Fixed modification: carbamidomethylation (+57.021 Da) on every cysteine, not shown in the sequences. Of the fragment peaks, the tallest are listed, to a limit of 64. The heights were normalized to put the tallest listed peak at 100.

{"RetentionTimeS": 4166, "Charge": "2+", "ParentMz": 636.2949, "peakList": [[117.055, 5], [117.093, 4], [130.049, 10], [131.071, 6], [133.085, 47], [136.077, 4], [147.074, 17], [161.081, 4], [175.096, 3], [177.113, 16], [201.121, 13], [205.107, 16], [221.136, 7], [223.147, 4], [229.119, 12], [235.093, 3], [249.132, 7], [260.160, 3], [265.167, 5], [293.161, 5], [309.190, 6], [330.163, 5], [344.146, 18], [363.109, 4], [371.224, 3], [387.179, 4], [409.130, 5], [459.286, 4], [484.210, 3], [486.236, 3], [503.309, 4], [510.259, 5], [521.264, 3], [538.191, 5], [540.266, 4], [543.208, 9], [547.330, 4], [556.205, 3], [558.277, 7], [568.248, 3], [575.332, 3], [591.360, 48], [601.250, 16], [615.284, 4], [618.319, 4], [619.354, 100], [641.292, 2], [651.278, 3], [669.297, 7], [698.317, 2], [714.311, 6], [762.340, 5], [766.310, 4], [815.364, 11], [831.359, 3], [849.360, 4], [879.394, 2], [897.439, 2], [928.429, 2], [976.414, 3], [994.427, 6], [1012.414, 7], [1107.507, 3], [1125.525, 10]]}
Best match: DLDITGM[+15.9949]SYIQ
Certainty: 99%
Modifications: oxidation on M7 | Elemental formula: C54H86N12O21S | Monoisotopic mass: 1270.5751 Da | Mass error: +0.1 ppm | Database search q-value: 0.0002 | Order not shown by the fragments: D1-L2, G6-M7
Marked peaks:
y1-NH3: 130.05
imm Y: 136.08
y1: 147.07
a2: 201.12
b2: 229.12
y2: 260.16
b3: 344.15
y4: 510.26
b5-H2O: 540.27
b5: 558.28
y6: 714.31
b7: 762.34
y7: 815.36
b8-H2O: 831.36
b8: 849.36
y8: 928.43
b9-H2O: 994.43
b9: 1012.41
b10-H2O: 1107.51
b10: 1125.53

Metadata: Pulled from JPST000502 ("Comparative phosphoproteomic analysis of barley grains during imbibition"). Sample conditions: organism: Hordeum vulgare; strain: Golden Promise; material: embryo; extract: phosphopeptide enrichment (HAMMOC, titania). The peptides come from proteins digested with trypsin. The spectra were recorded on TripleTOF 5600.